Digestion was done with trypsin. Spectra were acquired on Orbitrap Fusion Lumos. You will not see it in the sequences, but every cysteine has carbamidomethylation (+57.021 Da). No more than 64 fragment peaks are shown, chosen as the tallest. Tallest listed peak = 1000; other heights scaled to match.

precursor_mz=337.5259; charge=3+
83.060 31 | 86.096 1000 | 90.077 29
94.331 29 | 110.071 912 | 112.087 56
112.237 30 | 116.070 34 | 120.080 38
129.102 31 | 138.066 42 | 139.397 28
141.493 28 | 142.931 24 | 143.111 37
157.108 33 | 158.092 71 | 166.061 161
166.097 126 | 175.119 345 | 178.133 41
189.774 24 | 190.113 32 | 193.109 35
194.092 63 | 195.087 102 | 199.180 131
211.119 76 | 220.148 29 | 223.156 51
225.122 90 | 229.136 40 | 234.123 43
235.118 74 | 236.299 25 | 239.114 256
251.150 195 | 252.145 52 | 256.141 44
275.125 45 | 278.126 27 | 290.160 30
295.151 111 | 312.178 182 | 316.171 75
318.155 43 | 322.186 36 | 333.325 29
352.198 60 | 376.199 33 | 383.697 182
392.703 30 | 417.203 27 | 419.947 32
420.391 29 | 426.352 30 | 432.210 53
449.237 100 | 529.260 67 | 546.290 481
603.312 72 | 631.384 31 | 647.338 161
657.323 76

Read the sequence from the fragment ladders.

Precursor neutral mass is 1009.556 Da (m/z 337.5259, charge state 3+).

y series, read from the C-terminus, beginning at water plus a proton (19.018):
y1 175.119: +156.101 = R
y2 312.178: +137.059 = H
y3 449.237: +137.059 = H
y4 546.290: +97.053 = P
y5 647.338: +101.048 = T
Going from the last y ion to the whole peptide (MH+): 363.23 = a stretch that the mass alone does not identify

These singly charged ions give only part of the sequence: <363.23>TPHHR.

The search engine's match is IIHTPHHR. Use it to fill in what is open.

IIH accounts for the 363.23 gap (calc. 363.227).
The peptide's calculated mass is 1009.557 Da.

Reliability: high
Ion assignments: y1 175.119, y2 312.178, y3 449.237, y3²⁺ 225.122, y4 546.290, y5 647.338, y6²⁺ 392.703, y1-H2O 157.108, y1-NH3 158.092, y2-NH3 295.151, y3-NH3 432.210, y4-NH3 529.260, y6-H2O²⁺ 383.697, a2 199.180, int(HT-CO) 211.119, int(IH-CO) 223.156, int(PH) 235.118, int(HT) 239.114, int(IH) 251.150, int(HH) 275.125, int(IHT) 352.198, imm(L/I) 86.096, imm(H) 110.071, imm(R-NH3) 112.087